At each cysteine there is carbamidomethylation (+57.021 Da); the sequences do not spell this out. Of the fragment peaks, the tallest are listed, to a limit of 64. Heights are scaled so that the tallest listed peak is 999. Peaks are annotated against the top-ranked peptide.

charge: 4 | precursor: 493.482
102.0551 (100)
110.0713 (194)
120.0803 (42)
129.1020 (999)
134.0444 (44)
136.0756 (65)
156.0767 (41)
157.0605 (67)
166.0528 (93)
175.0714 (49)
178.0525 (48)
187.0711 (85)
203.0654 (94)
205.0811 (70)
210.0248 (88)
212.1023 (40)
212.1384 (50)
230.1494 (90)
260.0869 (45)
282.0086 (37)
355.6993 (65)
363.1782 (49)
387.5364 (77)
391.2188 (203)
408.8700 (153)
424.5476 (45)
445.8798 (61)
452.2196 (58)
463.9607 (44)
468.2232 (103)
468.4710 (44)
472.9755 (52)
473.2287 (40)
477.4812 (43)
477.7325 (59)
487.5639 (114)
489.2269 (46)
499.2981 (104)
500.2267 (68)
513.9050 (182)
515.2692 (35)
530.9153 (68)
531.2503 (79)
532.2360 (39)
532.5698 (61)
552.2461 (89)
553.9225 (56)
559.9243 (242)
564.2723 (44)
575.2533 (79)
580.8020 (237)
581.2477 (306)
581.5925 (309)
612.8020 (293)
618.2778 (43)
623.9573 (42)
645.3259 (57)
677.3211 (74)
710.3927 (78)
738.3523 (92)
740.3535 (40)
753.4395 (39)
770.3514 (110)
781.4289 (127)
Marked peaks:
ion	m/z
E immonium	102.0551
F immonium	120.0803
b2-H2O	212.1384
b2	230.1494
SN[+0.9840]G internal	260.0869
y10(3+)	408.8700
parent-CH4SO(4+)	477.4812
b9-H2O(2+)	477.7325
b5	489.2269
y8(2+)	500.2267
y13(3+)	513.9050
y14(3+)	552.2461
y9(2+)	564.2723
y10-CH4SO(2+)	580.8020
y10(2+)	612.8020
b6	618.2778
y16(3+)	623.9573
y11-CH4SO(2+)	645.3259
y11(2+)	677.3211
y13-CH4SO(2+)	738.3523
y13(2+)	770.3514
Best candidate: TKSN[+0.9840]GEEPKM[+15.9949]GGRMERF
Chance of being right: 55%
Other contenders: TKSN[+0.9840]GEEPKMGGRM[+15.9949]ERF (40%)
Localization is not certain.
Protein match: Excitatory amino acid transporter 1 (SLC1A3, P43003)

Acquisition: Sample origin: Homo sapiens. Protease for the digest: chymotrypsin. The instrument in this experiment was Q Exactive Plus; ions were fragmented by HCD.